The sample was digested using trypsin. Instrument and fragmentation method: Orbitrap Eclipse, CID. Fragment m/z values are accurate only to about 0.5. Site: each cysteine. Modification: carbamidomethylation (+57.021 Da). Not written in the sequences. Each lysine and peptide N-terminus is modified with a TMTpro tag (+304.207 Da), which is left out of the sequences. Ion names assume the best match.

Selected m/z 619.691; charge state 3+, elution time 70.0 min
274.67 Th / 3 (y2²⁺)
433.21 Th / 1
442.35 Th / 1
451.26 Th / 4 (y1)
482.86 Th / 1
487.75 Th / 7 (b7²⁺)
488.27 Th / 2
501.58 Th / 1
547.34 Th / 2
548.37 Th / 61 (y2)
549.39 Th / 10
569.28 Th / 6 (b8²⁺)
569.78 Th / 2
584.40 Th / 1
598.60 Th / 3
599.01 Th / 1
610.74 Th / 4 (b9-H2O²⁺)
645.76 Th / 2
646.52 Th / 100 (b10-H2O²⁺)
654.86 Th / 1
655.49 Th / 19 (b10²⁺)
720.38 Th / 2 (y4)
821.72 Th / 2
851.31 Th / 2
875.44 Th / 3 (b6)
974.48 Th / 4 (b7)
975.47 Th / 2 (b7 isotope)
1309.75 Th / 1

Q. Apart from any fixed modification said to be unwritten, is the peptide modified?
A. No, none to report.

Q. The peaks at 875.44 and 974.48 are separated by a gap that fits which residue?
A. A residue mass of 99.07, that of valine (V), matches the observed gap of 99.04.

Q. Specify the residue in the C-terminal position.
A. Lysine, symbol K.

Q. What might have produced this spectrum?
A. {"VGGEIDVYTAPK": 0.99}

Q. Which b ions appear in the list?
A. b6, b7, b8 and b10.